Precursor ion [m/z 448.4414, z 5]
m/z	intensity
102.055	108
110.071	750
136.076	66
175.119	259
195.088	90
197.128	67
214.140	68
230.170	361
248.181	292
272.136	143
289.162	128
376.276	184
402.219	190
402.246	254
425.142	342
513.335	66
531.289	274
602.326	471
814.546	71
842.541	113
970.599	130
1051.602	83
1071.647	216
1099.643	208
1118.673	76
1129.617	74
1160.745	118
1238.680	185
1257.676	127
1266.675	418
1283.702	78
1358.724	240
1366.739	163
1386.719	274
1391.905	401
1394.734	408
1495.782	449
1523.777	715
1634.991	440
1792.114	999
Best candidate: HGDDLRNTK(+229.16)QEIAEINR (high, 99%)
PTMs: a TMT 6/10/11-plex tag on K9
Backbone bonds with an ion: 10 of 16
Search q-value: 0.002
Neutral mass: 2237.171 Da
Annotation: 110.071 -> H immonium, 1523.777 -> b11+, 602.326 -> y5+, 1495.782 -> a11+, 1266.675 -> b9+, 1394.734 -> b10+, 230.170 -> intact tag, 425.142 -> b4+, 531.289 -> y4+, 175.119 -> y1+, 402.246 -> y3+, 1238.680 -> a9+, 1366.739 -> a10+, 272.136 -> y2-NH3+, 289.162 -> y2+, 102.055 -> E immonium, 195.088 -> b2+

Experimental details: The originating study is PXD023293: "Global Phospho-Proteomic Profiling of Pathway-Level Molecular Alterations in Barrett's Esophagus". The origin of the sample is Homo sapiens. The sample: material: esophageal biopsy; multiplexed: Barrett's esophagus, paired adjacent normal and non-Barrett's control biopsies. Protease: trypsin. MS/MS acquired on Q Exactive HF-X. Peaks come from MaxQuant's processed lists, in which most multiply charged fragments are given as 1+.